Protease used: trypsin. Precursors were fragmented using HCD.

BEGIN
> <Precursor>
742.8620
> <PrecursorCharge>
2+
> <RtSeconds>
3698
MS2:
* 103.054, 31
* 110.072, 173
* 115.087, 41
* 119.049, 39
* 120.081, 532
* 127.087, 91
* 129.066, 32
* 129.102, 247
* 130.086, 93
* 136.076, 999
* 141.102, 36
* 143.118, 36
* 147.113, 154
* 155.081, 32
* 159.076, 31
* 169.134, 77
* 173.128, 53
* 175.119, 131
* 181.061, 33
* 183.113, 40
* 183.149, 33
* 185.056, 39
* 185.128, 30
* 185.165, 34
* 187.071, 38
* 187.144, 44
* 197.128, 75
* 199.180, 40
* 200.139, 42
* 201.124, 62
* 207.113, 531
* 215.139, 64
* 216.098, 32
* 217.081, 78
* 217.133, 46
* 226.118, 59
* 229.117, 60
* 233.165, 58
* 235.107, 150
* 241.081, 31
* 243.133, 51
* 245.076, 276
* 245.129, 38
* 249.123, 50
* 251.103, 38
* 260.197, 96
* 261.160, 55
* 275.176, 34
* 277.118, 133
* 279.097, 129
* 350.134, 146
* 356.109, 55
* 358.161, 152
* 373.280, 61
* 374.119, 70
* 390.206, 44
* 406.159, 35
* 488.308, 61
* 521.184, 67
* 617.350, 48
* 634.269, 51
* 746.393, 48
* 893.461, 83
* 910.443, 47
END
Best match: AYDELFEEDLLK
Probability correct: 99%
Alternatives: none
PTMs: none
Formula: C68H101N13O24
Theoretical neutral mass: 1483.7082 Da
Cleavages seen: 9 of 11
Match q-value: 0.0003
Measured neutral mass: 1483.709 Da
Residues the ladder does not order: A1-Y2, E4-L5
Fragment matches: immonium F at 120.081; y1-H2O at 129.102; y1-NH3 at 130.086; immonium Y at 136.076; y1 at 147.113; int DL-CO at 201.124; a2 at 207.113; int EL-CO at 215.139; int DE-CO at 217.081; int DL at 229.117; int LF-CO at 233.165; b2 at 235.107; int EL at 243.133; int DE at 245.076; int FE-CO at 249.123; int YD-CO at 251.103; y2 at 260.197; int LF at 261.160; int FE at 277.118; int YD at 279.097; b3 at 350.134; int EED-H2O at 356.109; int DEL at 358.161; y3 at 373.280; int EED at 374.119; int FEE at 406.159; y4 at 488.308; int FEED at 521.184; y5 at 617.350; y6 at 746.393; y7 at 893.461